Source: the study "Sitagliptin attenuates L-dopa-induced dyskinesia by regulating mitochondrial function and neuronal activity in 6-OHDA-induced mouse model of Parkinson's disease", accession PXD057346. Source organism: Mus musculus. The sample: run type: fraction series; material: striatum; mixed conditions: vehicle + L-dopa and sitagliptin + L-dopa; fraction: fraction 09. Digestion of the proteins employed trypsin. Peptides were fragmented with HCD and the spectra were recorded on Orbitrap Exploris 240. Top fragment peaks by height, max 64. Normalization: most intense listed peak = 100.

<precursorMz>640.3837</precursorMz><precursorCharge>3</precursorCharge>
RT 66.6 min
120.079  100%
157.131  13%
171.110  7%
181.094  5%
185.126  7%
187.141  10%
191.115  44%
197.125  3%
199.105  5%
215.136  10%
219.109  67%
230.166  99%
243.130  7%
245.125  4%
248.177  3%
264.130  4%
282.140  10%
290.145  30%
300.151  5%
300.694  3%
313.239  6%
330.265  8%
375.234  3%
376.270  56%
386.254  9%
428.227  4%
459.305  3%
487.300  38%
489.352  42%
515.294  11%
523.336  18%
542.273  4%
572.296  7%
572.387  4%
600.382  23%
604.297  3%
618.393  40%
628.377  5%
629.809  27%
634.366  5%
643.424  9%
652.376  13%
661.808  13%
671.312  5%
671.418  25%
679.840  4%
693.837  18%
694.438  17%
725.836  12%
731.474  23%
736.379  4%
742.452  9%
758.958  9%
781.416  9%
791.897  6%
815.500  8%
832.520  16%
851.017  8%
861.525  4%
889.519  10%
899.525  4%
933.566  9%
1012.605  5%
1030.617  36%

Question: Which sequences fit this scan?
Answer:
#1 FAALEK(+229.16)PTTLELK(+229.16) (almost certain, 99%)

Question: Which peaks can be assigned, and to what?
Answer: {"immonium F": 120.079, "cleaved tag": 230.166, "b2": 219.109, "y1": 376.270, "a2": 191.115, "y2": 489.352, "y3": 618.393, "internal EK(+229.16)": 487.300, "y7": 1030.617, "b3": 290.145, "internal ALEK(+229.16)": 671.418, "y3-H2O": 600.382, "y4": 731.474, "y8++": 694.438, "y5": 832.520, "internal AL-CO": 157.131, "internal TL": 215.136, "internal PTT-H2O": 282.140, "internal TL-CO": 187.141, "b6": 889.519, "y9++": 758.958, "y6": 933.566, "y11++": 851.017, "y10++": 815.500, "internal AL": 185.126, "internal LE": 243.130, "internal PT-CO": 171.110, "y7-H2O": 1012.605, "internal PT-H2O": 181.094, "internal PT": 199.105, "internal PTT": 300.151, "internal PTTLE": 542.273, "a6": 861.525, "internal TL-H2O": 197.125, "internal EK(+229.16)-CO": 459.305, "y3-H2O++": 300.694}

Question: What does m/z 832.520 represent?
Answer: The ion y5 gives the peak at m/z 832.520; it corresponds to the last 5 residues (TLELK), charge 1+.

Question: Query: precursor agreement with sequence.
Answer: By calculation the m/z is 640.3921, which means an error of -13.1 ppm.

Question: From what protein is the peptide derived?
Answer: Spectrin beta chain, erythrocytic (Sptb, P15508), residues 2056 to 2068.